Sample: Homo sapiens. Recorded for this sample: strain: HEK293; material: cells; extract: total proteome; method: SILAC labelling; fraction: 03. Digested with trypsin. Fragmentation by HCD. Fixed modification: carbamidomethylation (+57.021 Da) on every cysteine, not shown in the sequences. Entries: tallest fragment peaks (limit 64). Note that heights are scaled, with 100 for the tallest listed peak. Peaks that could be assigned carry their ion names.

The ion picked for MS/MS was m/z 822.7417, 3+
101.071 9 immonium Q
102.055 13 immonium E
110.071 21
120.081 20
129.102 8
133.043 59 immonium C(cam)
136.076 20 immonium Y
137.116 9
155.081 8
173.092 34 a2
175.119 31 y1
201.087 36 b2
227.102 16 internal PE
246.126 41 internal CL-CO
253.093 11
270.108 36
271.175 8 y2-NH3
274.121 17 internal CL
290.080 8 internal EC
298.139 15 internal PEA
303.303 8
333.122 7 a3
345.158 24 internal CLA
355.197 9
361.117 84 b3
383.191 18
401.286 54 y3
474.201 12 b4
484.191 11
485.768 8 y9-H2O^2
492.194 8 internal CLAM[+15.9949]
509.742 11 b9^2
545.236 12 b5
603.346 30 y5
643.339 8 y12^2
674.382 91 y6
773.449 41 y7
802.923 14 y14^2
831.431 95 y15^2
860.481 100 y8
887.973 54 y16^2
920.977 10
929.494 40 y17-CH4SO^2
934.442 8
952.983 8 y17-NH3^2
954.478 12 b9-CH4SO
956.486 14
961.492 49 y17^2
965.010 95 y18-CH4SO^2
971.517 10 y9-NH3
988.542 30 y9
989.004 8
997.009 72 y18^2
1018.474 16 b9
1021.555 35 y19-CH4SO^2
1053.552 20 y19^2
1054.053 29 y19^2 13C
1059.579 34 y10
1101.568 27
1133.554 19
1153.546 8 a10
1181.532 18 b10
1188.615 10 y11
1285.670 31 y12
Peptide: AECLAM[+15.9949]LGRYPEAQSVASDILR (0.99)
Mass error: -0.4 ppm
Matched intensity: 86%
Organism: Homo sapiens
Observed mass: 2465.203 Da
Residues the ladder does not order: A1-E2, S18-D19